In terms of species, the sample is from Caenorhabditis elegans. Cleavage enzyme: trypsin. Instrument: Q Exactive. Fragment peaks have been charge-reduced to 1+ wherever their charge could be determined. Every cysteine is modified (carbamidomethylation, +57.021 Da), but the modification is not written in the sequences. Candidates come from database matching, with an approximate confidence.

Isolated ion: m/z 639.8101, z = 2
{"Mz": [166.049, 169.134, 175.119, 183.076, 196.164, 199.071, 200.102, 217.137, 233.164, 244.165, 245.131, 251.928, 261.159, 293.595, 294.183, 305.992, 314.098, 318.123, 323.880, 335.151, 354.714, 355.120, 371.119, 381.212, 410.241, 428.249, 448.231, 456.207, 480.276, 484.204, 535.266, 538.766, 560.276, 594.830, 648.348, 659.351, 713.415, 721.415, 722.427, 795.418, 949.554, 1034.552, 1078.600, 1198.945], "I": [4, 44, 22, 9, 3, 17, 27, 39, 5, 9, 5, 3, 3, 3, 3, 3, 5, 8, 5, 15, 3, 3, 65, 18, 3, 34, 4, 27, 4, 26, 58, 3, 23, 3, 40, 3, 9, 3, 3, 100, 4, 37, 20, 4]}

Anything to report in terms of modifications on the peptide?
Yes. Modification(s): cyclisation to pyroglutamate on the N-terminus.

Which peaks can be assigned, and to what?
175.119 y1 +R
335.151 y2 +C
448.231 y3 +I
535.266 y4 +S
648.348 y5 +L
795.418 y6 +F
199.071 b2 +[Gln->pyro-Glu]-QS
314.098 b3 +D
371.119 b4 +G
484.204 b5 +L
318.123 y2-NH3
456.207 a5
233.164 internal-LF-CO
261.159 internal-LF

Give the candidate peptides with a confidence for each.
[Gln->pyro-Glu]-QSDGLFLSICR (0.99)

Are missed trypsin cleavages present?
None.

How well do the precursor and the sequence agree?
Theoretical m/z 639.8110; mass error -1.4 ppm.

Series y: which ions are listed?
y1, y2, y3, y4, y5 and y6.